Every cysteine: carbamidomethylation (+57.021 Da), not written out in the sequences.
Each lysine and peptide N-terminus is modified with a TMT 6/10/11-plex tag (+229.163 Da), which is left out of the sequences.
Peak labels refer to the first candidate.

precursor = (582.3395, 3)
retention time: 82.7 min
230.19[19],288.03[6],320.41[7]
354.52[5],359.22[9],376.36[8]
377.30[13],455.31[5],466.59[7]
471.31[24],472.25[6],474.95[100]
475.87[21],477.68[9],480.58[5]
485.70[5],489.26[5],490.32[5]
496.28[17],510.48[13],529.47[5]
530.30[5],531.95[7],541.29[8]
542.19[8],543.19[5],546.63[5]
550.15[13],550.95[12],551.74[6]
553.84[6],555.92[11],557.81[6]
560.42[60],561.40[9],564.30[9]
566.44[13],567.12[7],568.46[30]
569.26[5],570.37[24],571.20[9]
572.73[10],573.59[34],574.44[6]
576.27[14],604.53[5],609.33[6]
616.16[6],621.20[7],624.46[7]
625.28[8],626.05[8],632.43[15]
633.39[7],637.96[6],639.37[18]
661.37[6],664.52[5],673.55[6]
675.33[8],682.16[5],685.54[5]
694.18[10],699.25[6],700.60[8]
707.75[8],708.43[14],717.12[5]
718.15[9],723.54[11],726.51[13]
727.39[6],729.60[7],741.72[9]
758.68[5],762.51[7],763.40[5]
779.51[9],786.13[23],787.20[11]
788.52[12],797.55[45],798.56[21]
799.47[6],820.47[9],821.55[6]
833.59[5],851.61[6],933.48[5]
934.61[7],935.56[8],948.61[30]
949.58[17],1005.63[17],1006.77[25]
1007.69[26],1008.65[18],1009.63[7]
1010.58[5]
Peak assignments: y8++ 474.95; b7 797.55; b4 568.46; y8 948.61; b3 471.31; b14++ 786.13; b7 isotope 798.56; b5 639.37; y8 isotope 949.58; y4 496.28; b6 726.51; y9++ 510.48; y6 723.54; b12++ 694.18; b7-H2O 779.51; y3 359.22; b13++ 729.60; y10++ 553.84; y13++ 673.55; b6 isotope 727.39; y12++ 637.96; b3 isotope 472.25; y7 851.61
Interpretation: GLAPASAPQNLHAIR
Match confidence: 99%
Mods: only the fixed ones
Monoisotopic mass: 1743.9947 Da
Error: +1.1 ppm
Share of listed intensity explained: 36%
Protein match: Tyrosine-protein kinase receptor TYRO3 (TYRO3, Q06418)
Residues: 319-333

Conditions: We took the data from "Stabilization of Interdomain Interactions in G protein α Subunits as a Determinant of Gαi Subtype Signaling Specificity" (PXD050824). The sample was obtained from Homo sapiens. Protein digestion was performed with trypsin. How were the spectra acquired? On Orbitrap Fusion, using CID. Low-resolution MS/MS; allow 0.5 m/z on fragment masses.